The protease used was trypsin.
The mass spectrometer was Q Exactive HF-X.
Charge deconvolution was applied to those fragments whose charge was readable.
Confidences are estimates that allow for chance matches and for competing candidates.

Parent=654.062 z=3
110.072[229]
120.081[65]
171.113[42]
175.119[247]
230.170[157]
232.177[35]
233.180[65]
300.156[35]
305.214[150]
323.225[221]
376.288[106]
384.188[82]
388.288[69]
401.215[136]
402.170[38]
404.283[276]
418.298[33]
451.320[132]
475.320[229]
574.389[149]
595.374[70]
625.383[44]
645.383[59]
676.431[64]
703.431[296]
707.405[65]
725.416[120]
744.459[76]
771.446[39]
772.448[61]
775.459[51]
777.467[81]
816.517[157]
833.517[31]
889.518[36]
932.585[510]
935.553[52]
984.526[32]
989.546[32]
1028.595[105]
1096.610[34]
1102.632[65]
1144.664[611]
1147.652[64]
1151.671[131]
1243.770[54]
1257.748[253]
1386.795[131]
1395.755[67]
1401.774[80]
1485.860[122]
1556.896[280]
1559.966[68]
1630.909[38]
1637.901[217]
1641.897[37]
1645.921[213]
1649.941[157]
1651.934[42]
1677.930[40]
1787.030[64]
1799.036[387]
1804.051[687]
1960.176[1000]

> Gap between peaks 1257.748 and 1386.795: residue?
A difference of 129.047 is observed; it matches glutamate (E), residue mass 129.043.

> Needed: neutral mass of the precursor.
Neutral mass: 1959.164 Da; formula: (m/z − 1.00728) × 3.

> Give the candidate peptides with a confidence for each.
1. [TMTpro]-VAVELPDVK[TMTpro]PER	99%

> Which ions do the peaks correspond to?
171.113 [internal AV], 175.119 [y1], 300.156 [internal AVE], 305.214 [cleaved tag], 376.288 [a1], 384.188 [y3-NH3], 401.215 [y3], 404.283 [b1], 475.320 [b2], 574.389 [b3], 703.431 [b4], 744.459 [internal PDVK[TMTpro]], 816.517 [b5], 833.517 [y4], 932.585 [y5], 1028.595 [b7], 1144.664 [y7], 1257.748 [y8], 1386.795 [y9], 1485.860 [y10], 1556.896 [y11], 1559.966 [b9], 1960.176 [p]

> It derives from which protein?
Protein AHNAK2 isoform X1 (AHNAK2, A0A9F5IB33), residues 1907 to 1918.

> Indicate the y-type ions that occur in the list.
y1, y3, y4, y5, y7, y8, y9, y10 and y11.

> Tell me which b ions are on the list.
b1, b2, b3, b4, b5, b7 and b9.